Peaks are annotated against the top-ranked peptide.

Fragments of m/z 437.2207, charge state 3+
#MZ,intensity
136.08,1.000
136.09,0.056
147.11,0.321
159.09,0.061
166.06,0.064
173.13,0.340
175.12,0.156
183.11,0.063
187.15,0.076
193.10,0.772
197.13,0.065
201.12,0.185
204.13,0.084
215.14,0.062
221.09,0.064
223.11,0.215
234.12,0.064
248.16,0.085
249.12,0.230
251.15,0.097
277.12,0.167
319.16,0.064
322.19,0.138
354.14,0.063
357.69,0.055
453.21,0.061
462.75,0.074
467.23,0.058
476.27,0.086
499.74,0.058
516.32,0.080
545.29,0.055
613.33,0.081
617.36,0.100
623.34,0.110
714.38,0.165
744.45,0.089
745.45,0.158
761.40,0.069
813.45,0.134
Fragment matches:
mz,ion
136.08,Imm-Y
147.11,y1
173.13,int(VT-CO)
183.11,int(VT-H2O)
187.15,int(IT-CO)
193.10,a2
197.13,int(IT-H2O)
201.12,int(VT)
215.14,int(IT)
221.09,b2
248.16,y2
249.12,int(FE-CO)
277.12,int(FE)
354.14,int(THD)
357.69,y6^2
453.21,int(VTHD)
462.75,y8-H2O^2
467.23,int(EVTH)
476.27,y4
545.29,y9^2
613.33,y5
714.38,y6
813.45,y7
Peptide: GYFEVTHDITK
Confidence: confident
Elemental formula: C60H88N14O19
Mass error: +4.0 ppm
Matched intensity: 72%
Bonds covered: 7 of 10
Neutral mass: 1308.640 Da
Peptide ends: one end was not made by the enzyme

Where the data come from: Conditions of this sample: organism: Plasmodium falciparum; strain: NF54; extract: streptavidin pull-down of biotinylated proteins; method: nanoLC-MS/MS Orbitrap Exploris 480 DDA positive mode. Digestion of the proteins employed trypsin. Fragmentation was carried out by HCD.